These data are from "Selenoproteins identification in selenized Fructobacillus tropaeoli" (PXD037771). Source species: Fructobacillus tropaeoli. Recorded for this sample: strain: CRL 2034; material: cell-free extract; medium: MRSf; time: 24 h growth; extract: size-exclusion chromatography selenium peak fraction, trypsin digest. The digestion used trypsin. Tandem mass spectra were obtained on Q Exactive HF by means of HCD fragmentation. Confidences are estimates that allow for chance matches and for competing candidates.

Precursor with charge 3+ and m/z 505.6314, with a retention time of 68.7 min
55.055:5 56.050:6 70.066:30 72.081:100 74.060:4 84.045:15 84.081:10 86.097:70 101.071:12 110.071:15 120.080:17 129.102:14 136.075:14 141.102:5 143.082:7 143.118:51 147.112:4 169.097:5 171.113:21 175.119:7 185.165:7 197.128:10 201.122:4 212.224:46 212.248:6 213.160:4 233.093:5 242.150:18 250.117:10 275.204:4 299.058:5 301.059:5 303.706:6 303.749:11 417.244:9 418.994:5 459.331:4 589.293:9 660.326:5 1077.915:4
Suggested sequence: AVAAVLSSIEDALKK
Posterior probability: 90%
Lower-ranked matches: none
Elemental formula: C67H119N17O22 | Monoisotopic mass: 1513.8716 Da | Error: +0.5 ppm | Matched intensity: 58% | Cleavages seen: 5 of 14 | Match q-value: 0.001 | From protein: DNA-binding protein HU (FTRO_0011000, A0A3F3H072)
Matched peaks:
| m/z | ion |
|---|---|
| 72.08 | imm. V |
| 74.06 | y1++ |
| 84.05 | imm. E-H2O |
| 84.08 | imm. K-NH3 |
| 86.10 | imm. L/I |
| 129.10 | y1-H2O |
| 143.08 | int AA |
| 143.12 | a2 |
| 147.11 | y1 |
| 171.11 | b2 |
| 185.17 | int VL-CO |
| 201.12 | int LS |
| 213.16 | int VL |
| 242.15 | b3 |
| 275.20 | y2 |
| 459.33 | y4 |